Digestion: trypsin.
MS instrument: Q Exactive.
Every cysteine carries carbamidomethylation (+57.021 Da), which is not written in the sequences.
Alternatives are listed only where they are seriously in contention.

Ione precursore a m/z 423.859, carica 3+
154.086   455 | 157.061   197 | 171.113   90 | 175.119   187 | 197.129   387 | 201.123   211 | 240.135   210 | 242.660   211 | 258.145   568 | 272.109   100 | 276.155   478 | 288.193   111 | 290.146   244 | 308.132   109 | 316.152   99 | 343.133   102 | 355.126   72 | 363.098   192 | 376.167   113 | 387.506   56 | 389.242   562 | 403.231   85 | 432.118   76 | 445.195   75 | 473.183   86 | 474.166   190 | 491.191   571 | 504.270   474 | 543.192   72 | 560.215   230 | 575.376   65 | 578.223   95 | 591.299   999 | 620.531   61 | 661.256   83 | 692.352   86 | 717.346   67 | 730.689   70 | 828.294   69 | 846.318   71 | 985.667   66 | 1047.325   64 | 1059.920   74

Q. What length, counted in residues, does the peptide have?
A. Its length is 11 residues.

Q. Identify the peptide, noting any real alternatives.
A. KCSDSTSDLEK [0.99]

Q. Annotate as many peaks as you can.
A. {"y2": 276.155, "y3": 389.242, "y4": 504.270, "y5": 591.299, "y6": 692.352, "b3": 376.167, "b4": 491.191, "b5": 578.223, "y2-H2O": 258.145, "b2-NH3": 272.109, "b4-H2O": 473.183, "b4-NH3": 474.166, "b5-H2O": 560.215, "b6-H2O": 661.256, "int. SDL": 316.152, "int. CSD": 363.098, "int. SDLE": 445.195}

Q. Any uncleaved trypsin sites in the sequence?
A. 1 (after K1).

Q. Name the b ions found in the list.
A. b3, b4 and b5.

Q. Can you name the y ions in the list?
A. y2, y3, y4, y5 and y6.